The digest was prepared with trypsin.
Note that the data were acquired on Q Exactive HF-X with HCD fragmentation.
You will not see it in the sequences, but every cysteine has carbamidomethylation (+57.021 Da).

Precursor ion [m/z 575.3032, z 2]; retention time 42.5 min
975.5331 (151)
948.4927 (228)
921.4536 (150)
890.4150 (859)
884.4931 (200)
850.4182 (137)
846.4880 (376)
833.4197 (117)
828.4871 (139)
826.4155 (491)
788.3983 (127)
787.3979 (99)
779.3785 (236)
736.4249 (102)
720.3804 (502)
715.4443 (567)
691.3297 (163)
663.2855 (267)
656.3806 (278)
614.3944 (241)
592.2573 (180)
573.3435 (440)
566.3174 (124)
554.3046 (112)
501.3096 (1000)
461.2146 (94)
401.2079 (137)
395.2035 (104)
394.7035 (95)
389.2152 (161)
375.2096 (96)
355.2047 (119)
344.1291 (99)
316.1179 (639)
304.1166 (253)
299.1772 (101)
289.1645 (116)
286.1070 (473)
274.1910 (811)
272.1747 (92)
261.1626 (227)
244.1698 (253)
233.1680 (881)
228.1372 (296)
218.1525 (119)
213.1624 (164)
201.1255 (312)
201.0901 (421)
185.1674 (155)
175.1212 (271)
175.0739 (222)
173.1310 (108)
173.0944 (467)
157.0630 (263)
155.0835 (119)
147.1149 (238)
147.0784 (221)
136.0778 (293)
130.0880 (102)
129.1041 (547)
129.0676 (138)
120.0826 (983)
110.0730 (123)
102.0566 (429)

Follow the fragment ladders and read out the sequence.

The neutral mass of the precursor (m/z 575.3032, 2+) is 1148.592 Da.

Beginning at water plus a proton (19.018), read the y ions from the C-terminus:
y1 147.1149: +128.0971 = K
y2 218.1525: +71.0376 = A
y ion 501.3096: +283.1571 = a gap of unknown composition
y ion 614.3944: +113.0848 = L/I
y ion 715.4443: +101.0499 = T
y ion 846.4880: +131.0437 = M
y ion 975.5331: +129.0451 = E
Beyond the last y ion, up to the whole peptide (MH+): 174.07 = maybe S + S

b series, reading in from the N-terminus, initial value a proton (1.007):
b2 175.0739: +174.0666 = maybe S + S
b3 304.1166: +129.0427 = E

Putting the steps together: {174.0666}EMTL{283.1571}AK. This is not a full sequence. Leu and Ile weigh the same, so both are written L.

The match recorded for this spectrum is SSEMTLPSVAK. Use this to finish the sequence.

- SS: calculated 174.064, observed 174.0666
- PSV: calculated 283.153, observed 283.1571
Calculated mass 1148.575 Da; observed 1148.592 Da.

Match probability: 99%
Peaks accounted for: 102.06 -> E immonium | 129.10 -> y1-18 | 130.09 -> y1-17 | 147.08 -> a2 | 147.11 -> y1 | 157.06 -> b2-18 | 175.07 -> b2 | 201.13 -> y2-17 | 218.15 -> y2 | 286.11 -> b3-18 | 304.12 -> b3 | 355.20 -> internal-PSVA | 501.31 -> y5 | 614.39 -> y6 | 715.44 -> y7 | 846.49 -> y8 | 975.53 -> y9
Probably co-isolated: AEDIM[+15.9949]ALDVR, charge 2, m/z 574.79; its peaks: 175.12 -> y1 | 201.09 -> b2 | 274.19 -> y2 | 316.12 -> b3 | 573.34 -> y5 | 720.38 -> y6 | 948.49 -> y8